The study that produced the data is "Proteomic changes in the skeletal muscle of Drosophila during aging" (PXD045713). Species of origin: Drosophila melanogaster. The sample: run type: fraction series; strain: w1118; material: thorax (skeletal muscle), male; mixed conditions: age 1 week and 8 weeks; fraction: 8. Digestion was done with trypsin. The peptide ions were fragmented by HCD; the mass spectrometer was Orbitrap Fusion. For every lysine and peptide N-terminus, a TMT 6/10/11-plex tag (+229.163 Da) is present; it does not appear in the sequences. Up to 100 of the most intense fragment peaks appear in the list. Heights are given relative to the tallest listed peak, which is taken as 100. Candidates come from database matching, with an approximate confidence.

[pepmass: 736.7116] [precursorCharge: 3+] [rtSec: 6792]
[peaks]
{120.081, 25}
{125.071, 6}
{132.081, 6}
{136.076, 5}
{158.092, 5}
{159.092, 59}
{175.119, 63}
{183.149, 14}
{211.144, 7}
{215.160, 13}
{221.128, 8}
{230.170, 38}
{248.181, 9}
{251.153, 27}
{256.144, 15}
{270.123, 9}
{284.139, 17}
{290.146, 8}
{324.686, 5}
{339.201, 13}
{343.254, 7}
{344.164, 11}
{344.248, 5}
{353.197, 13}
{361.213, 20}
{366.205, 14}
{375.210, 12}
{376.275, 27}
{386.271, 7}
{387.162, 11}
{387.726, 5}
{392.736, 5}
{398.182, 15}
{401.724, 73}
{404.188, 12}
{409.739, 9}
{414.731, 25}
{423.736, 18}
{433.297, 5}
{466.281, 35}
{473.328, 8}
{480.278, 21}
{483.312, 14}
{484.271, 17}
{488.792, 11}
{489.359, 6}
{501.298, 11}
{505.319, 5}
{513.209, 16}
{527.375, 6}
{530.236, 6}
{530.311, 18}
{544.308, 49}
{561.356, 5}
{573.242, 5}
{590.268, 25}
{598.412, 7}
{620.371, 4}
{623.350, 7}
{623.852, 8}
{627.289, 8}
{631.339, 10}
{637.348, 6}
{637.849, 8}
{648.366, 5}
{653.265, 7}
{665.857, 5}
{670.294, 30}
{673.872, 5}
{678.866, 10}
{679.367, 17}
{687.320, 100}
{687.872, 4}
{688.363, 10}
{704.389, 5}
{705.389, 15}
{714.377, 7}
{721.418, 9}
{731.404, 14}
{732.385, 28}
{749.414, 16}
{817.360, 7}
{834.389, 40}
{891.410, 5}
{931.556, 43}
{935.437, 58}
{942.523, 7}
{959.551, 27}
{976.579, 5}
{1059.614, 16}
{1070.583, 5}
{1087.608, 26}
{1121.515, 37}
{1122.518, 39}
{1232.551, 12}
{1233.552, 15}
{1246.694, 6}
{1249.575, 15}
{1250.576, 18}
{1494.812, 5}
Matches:
1. RDFTPIQWTFPWNDR (0.99)
PTMs: only the fixed ones
Chemical formula: C101[13C]4H147N26[15N]O26
Bonds covered: 14 of 14
Residues whose order the peaks leave open: none
What each peak is: 687.320 is y(5); 175.119 is y(1); 159.092 is imm W; 935.437 is y(7); 544.308 is b(7) 2+; 931.556 is a(6); 834.389 is y(6); 1122.518 is y(8) isotope; 230.170 is intact tag; 1121.515 is y(8); 670.294 is y(5)-NH3; 732.385 is b(4)-NH3; 251.153 is b(2) 2+; 959.551 is b(6); 1087.608 is b(7); 120.081 is imm F; 414.731 is b(5)-H2O 2+; 590.268 is y(4); 480.278 is b(6) 2+; 1250.576 is y(9) isotope; 423.736 is b(5) 2+; 284.139 is internal-PW; 484.271 is b(2)-NH3; 679.367 is b(9)-H2O 2+ isotope; 749.414 is b(4); 1059.614 is a(7); 513.209 is internal-PWND; 398.182 is internal-PWN; 1249.575 is y(9); 1233.552 is y(9)-NH3 isotope; 256.144 is internal-PW-CO; 183.149 is internal-PI-CO; 731.404 is b(4)-H2O; 366.205 is b(4)-H2O 2+; 339.201 is internal-PIQ; 375.210 is b(4) 2+; 1232.551 is y(9)-NH3; 404.188 is y(3); 344.164 is y(5) 2+; 501.298 is b(2); 387.162 is y(3)-NH3; 678.866 is b(9)-H2O 2+; 631.339 is b(3)-NH3; 721.418 is a(4); 637.849 is b(8) 2+ isotope; 290.146 is y(2); 386.271 is b(1); 942.523 is b(6)-NH3; 817.360 is y(6)-NH3; 211.144 is internal-PI; 637.348 is b(8) 2+; 1070.583 is b(7)-NH3; 648.366 is b(3); 158.092 is y(1)-NH3; 324.686 is b(3) 2+; 573.242 is y(4)-NH3; 687.872 is b(9) 2+; 620.371 is a(3)